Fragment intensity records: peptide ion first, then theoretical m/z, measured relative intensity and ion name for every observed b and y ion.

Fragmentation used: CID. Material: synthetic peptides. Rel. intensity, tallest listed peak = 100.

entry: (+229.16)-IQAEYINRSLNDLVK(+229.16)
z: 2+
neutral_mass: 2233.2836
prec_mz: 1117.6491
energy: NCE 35
mass: [1646.870,588.428,823.939,1859.022,930.582,376.276,1563.906,671.393,1017.614,1759.954,880.481,782.456,834.456,947.540,1287.758,1417.800,1531.843,703.455,1061.583,1217.684,471.313,475.344,817.498,1763.985,946.526,1173.715,1400.842,1892.044,542.350,587.361,766.425,1304.716,1692.948,343.254,644.383,846.978]
height: [100,64,45,34,24,23,15,13,13,13,12,11,9,8,8,8,8,7,7,7,6,6,6,6,5,5,5,5,4,3,3,3,3,2,2,2]
assignment: ["b12","y3","b12++","b14","y6","y1","y11","b4","y7","b13","b13++","y11++","b5","b6","y9","b10","b11","y4","b7","b8","b2","y2","y5","y13","y14++","y8","y10","y14","b3","y8++","b11++","b9","y12","b1","y9++","y12++"]

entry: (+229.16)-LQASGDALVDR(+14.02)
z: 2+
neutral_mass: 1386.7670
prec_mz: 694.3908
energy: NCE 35
mass: [801.430,587.351,1199.647,1045.527,917.469,872.468,985.552,343.254,471.313,846.432,542.350,1084.620,629.382,759.400,516.314,686.403,403.230,304.162,702.378,459.238]
height: [100,96,69,24,23,21,21,20,20,18,15,13,9,8,4,4,3,2,2,1]
assignment: ["b6","y5","b10","y10","y9","b7","b8","b1","b2","y8","b3","b9","b4","y7","y4","b5","y3","y2","y6","y9++"]

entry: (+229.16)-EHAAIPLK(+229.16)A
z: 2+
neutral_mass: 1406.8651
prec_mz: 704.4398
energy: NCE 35
mass: [657.450,751.430,638.346,659.916,567.309,841.571,770.534,359.213,1049.667,496.272,912.608,447.313,961.567,525.337,560.397]
height: [100,58,36,31,22,20,17,15,15,14,13,8,5,4,3]
assignment: ["y4","b5","b4","b8++","b3","y6","y5","b1","y8","b2","y7","y2","b7","y8++","y3"]

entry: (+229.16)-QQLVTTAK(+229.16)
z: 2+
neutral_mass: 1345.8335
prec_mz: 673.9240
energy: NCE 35
mass: [599.371,649.408,748.477,698.440,486.287,989.619,376.276,358.229,447.313,861.561,548.361,799.488,971.572,900.535,374.742,325.208]
height: [100,99,93,84,64,63,55,48,45,45,44,24,24,17,10,2]
assignment: ["b3","y4","y5","b4","b2","y7","y1","b1","y2","y6","y3","b5","b7","b6","y5++","y4++"]

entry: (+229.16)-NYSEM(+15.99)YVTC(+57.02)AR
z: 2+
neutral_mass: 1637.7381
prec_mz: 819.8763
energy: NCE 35
mass: [723.351,507.234,916.402,1132.518]
height: [100,50,50,50]
assignment: ["b4","y4","y7","b7"]

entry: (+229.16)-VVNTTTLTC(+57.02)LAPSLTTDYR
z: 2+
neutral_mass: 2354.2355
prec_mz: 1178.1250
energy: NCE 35
mass: [952.473,1403.777,1397.673,1023.511,1332.740,958.577,1136.595,1296.625,1059.625,845.493,1510.757,338.182,1611.805,1927.943,542.350,744.445,1219.655,1712.852,643.398,428.307,1813.900,655.305,855.421,768.389,329.239,554.257,1700.945,453.209,1587.861,1801.993]
height: [100,74,40,38,31,28,25,25,23,21,20,17,17,15,14,14,14,12,11,9,9,6,5,4,2,2,2,1,1,1]
assignment: ["y8","b11","y12","y9","b10","b7","y10","y11","b8","b6","y13","y2","y14","y17","b3","b5","b9","y15","b4","b2","y16","y5","y7","y6","b1","y4","b14","y3","b13","b15"]

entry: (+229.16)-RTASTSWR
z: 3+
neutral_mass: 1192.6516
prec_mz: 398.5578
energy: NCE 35
mass: [386.271,510.277,175.119,417.238,448.230,549.278,354.177,373.722,361.198,244.163,323.198,636.310,487.319,193.639,279.682,318.659,558.356,275.143,404.701,707.347,808.395,833.468,224.619]
height: [100,79,67,48,48,45,39,30,27,21,21,21,12,9,9,9,9,6,6,6,6,6,3]
assignment: ["b1","b7++","y1","b6++","y3","y4","y6++","b5++","y2","b2++","b4++","y5","b2","b1++","b3++","y5++","b3","y4++","y7++","y6","y7","b6","y3++"]

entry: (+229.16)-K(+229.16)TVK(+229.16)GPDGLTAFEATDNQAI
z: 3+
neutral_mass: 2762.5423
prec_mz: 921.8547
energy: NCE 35
mass: [878.550,707.455,1016.606,1160.162,1052.125,1217.183,843.032,1102.648,952.085,735.966,792.508,572.905,601.415,1281.213,1350.654,732.352,1316.731,1413.903]
height: [100,34,23,19,18,14,10,10,8,5,4,2,2,2,2,1,1,1]
assignment: ["b11++","b7++","b13++","b16++","b14++","b17++","b10++","b15++","b12++","b8++","b9++","b4++","b5++","b18++","y13","y7","b19++","b7"]